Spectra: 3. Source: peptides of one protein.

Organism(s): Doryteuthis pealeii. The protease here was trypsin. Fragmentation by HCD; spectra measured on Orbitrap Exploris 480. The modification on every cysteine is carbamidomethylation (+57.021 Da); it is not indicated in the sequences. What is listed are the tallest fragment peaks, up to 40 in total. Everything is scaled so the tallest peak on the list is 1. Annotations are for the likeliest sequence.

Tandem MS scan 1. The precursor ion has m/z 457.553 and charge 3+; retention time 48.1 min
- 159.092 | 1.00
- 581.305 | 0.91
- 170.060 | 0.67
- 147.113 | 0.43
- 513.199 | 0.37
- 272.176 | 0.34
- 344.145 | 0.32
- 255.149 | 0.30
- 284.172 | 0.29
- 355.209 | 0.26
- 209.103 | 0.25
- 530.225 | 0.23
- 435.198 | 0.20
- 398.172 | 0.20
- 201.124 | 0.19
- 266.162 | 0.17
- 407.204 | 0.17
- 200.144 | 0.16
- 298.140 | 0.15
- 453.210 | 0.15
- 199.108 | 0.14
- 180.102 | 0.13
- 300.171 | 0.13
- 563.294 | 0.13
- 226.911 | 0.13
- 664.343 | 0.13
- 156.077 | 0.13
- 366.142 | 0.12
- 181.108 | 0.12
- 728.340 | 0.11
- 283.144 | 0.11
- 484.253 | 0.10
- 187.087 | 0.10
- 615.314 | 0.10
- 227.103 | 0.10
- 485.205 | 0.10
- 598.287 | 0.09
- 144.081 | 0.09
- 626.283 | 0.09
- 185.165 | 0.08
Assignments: 147.113 y1 | 284.172 y2 | 355.209 y3 | 484.253 y4 | 581.305 y5 | 728.340 y6 | 300.171 b2 | 530.225 b4 | 266.162 y2-H2O | 563.294 y5-H2O | 664.343 y6-CH4SO | 272.176 a2 | 181.108 internal AH-CO | 199.108 internal PE-CO | 209.103 internal AH | 227.103 internal PE | 298.140 internal PEA | 344.145 internal LDD | 435.198 internal PEAH | 159.092 imm W
First choice: WLDDIM[Oxidation]PEAHK
Posterior probability: 99%
Alternatives: none in contention

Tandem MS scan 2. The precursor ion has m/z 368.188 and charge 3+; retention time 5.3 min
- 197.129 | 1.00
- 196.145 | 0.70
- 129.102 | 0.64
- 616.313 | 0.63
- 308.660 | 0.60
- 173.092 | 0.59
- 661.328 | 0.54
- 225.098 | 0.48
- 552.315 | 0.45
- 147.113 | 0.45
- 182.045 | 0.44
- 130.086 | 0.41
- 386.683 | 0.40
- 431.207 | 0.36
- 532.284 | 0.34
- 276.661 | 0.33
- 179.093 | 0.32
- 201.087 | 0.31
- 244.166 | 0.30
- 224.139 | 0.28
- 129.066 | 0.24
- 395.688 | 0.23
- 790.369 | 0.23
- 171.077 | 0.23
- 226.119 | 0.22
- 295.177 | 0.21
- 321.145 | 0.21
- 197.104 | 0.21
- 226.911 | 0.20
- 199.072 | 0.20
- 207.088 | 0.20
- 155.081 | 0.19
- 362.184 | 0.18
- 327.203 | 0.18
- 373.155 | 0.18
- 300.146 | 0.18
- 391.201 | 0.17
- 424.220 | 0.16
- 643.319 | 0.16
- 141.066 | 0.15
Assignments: 147.113 y1 | 532.284 y4 | 661.328 y5 | 790.369 y6 | 395.688 y6^2 | 431.207 y7^2 | 129.102 y1-H2O | 130.086 y1-NH3 | 643.319 y5-H2O | 386.683 y6-H2O^2 | 224.139 b2-H2O | 295.177 b3-H2O | 424.220 b4-H2O | 362.184 precursor-H2O^3
First choice: QLAEENRDK
Posterior probability: 99%
Alternatives: none in contention

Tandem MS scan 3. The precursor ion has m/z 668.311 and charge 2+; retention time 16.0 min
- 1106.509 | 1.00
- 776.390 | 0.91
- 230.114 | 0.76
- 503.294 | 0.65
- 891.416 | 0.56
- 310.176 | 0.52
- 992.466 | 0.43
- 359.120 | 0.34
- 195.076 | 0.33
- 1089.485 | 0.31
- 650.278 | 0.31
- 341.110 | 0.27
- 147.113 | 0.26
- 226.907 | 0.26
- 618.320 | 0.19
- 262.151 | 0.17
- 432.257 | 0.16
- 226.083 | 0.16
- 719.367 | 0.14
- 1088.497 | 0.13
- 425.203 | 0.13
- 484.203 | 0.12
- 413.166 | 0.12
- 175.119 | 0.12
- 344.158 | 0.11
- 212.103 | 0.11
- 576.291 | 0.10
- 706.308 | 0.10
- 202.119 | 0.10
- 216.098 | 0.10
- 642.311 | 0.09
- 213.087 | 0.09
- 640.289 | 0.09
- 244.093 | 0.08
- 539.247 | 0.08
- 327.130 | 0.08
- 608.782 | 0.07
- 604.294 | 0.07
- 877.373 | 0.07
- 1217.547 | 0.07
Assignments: 175.119 y1 | 262.151 y2 | 432.257 y4 | 503.294 y5 | 618.320 y6 | 719.367 y7 | 776.390 y8 | 891.416 y9 | 992.466 y10 | 1106.509 y11 | 230.114 b2 | 344.158 b3 | 1088.497 y11-H2O | 1089.485 y11-NH3 | 1217.547 y12-NH3 | 608.782 y12-H2O^2 | 212.103 b2-H2O | 213.087 b2-NH3 | 327.130 b3-NH3 | 202.119 a2 | 216.098 internal NT | 244.093 internal DAG
First choice: TQNTDGTDAGISR
Posterior probability: 99%
Alternatives: none in contention

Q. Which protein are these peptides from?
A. Anion exchange protein (Q8I8G6).

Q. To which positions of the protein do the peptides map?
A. TQNTDGTDAGISR (72-84), QLAEENRDK (198-206), WLDDIMPEAHK (1017-1027).

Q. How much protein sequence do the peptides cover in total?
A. Covered residues: 33/1198 (3%).